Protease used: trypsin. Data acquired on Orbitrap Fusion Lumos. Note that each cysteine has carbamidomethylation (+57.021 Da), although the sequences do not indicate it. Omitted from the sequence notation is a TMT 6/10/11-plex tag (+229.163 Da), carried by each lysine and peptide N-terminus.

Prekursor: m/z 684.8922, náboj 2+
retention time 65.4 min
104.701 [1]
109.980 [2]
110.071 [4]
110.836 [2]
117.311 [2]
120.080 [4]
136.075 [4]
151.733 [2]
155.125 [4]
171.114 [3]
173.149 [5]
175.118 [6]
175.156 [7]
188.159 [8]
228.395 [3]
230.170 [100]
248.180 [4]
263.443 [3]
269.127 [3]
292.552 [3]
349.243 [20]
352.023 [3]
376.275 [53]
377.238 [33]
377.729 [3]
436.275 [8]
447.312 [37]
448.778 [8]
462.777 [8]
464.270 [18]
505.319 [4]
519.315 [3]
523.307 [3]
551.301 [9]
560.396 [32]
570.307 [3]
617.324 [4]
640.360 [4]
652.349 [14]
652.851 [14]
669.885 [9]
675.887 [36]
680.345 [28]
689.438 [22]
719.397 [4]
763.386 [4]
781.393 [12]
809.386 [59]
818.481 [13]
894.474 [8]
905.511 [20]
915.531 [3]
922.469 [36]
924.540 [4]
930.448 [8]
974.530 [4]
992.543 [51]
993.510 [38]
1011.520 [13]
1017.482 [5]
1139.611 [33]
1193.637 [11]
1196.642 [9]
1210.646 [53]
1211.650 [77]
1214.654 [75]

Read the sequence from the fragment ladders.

The precursor appears at m/z 684.8922 with charge 2+; its neutral mass is 1367.770 Da.

y-ion series, C-terminus onward, starting at 19.018 (water plus a proton):
y1 376.275: +357.257 = K(+229.16)
y2 447.312: +71.037 = A
y3 560.396: +113.084 = L/I
y4 689.438: +129.042 = E
y5 818.481: +129.043 = E
y6 905.511: +87.030 = S
y7 992.543: +87.032 = S
Last y -> MH+ (whole peptide): 376.23 = F with the terminal +229.16

b ladder from the N-terminus, baseline proton = 1.007:
b1 377.238: +376.231 = F with the terminal +229.16
b2 464.270: +87.032 = S
b3 551.301: +87.031 = S
b4 680.345: +129.044 = E
b5 809.386: +129.041 = E
b6 922.469: +113.083 = L/I
b7 993.510: +71.041 = A
Taking water and the last b ion from MH+ leaves 357.26 = K(+229.16)

Record: peptide FSSEELAK, matched; mass 1367.770 Da, calculated. The ladders do not distinguish L from I.

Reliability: 0.99
Explained peaks:
120.08 imm F
230.17 intact tag
349.24 a1
376.28 y1
377.24 b1
436.28 a2
447.31 y2
464.27 b2
523.31 a3
551.30 b3
560.40 y3
652.35 a4
675.89 parent-H2O²⁺
680.35 b4
689.44 y4
781.39 a5
809.39 b5
818.48 y5
894.47 a6
905.51 y6
922.47 b6
974.53 y7-H2O
992.54 y7
993.51 b7